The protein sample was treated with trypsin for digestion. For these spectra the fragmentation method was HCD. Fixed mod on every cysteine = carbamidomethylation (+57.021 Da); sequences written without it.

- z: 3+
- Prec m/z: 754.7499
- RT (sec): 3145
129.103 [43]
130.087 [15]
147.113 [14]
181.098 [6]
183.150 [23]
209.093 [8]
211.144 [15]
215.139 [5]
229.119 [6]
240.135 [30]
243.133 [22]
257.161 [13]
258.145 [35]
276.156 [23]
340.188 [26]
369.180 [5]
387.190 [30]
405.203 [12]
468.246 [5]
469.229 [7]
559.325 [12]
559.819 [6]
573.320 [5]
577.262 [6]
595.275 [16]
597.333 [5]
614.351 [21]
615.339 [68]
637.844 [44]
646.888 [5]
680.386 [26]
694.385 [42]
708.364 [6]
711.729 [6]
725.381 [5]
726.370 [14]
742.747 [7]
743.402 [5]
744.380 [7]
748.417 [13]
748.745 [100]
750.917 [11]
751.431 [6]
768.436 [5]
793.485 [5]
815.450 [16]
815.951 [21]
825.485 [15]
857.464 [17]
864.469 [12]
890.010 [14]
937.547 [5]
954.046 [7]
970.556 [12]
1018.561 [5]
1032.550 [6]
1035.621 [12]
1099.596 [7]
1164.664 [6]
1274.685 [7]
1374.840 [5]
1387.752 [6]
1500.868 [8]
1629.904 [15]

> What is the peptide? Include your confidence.
1. EPEKEIRPALELLEPIEQ[Deamidated]K (99%)

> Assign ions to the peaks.
  147.113 y1
  276.156 y2
  405.203 y3
  615.339 y5
  744.380 y6
  857.464 y7
  970.556 y8
  1099.596 y9
  825.485 y14²⁺
  890.010 y15²⁺
  954.046 y16²⁺
  1018.561 y17²⁺
  726.370 b6
  129.103 y1-H2O
  130.087 y1-NH3
  258.145 y2-H2O
  387.190 y3-H2O
  597.333 y5-H2O
  209.093 b2-H2O
  595.275 b5-H2O
  708.364 b6-H2O
  864.469 b7-H2O
  1032.550 b9-H2O
  573.320 b10-H2O²⁺
  1274.685 b11-H2O
  637.844 b11-H2O²⁺
  1387.752 b12-H2O
  694.385 b12-H2O²⁺
  1500.868 b13-H2O
  750.917 b13-H2O²⁺
  751.431 b13-NH3²⁺
  1629.904 b14-H2O
  815.450 b14-H2O²⁺
  815.951 b14-NH3²⁺
  748.745 p-H2O³⁺
  183.150 int. PI-CO
  211.144 int. PI
  215.139 int. EI-CO
  243.133 int. EI
  340.188 int. LEP
  469.229 int. EPIE

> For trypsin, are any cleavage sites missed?
n = 1; after K4.

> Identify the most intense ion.
m/z 748.745 is due to p-H2O³⁺, that is, the whole peptide after loss of water.